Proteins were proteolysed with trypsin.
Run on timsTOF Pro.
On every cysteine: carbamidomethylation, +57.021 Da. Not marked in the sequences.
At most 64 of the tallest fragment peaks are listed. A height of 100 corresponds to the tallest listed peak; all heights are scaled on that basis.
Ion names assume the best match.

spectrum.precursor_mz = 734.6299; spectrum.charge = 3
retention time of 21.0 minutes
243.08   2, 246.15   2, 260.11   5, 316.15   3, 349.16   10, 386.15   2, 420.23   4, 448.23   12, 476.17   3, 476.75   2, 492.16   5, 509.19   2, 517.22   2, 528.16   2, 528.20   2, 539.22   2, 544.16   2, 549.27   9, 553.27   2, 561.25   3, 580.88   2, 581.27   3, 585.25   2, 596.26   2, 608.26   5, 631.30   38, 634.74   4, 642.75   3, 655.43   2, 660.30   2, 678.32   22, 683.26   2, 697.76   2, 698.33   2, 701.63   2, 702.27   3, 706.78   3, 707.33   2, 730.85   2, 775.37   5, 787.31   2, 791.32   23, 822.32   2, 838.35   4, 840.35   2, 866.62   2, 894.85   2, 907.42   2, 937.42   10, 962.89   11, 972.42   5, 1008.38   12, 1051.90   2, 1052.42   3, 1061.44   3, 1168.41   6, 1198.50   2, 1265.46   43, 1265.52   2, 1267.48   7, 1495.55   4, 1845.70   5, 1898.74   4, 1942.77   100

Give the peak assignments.
mz,ion
246.15,y2
631.30,y5
316.15,y5^2
791.32,y6
476.17,y7^2
1008.38,y8
1168.41,y9
1265.46,y10
697.76,y11^2
1495.55,y12
894.85,y15^2
1845.70,y16
1942.77,y17
1051.90,y18^2
260.11,b2
608.26,b6
707.33,b7
937.42,b9
517.22,y4-NH3
962.89,y17-H2O^2
349.16,internal PGGH
386.15,internal CPQ
448.23,internal PGGHV
549.27,internal PGGHVT

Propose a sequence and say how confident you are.
VCPGGHVTEPCGCCPQCAR, near certain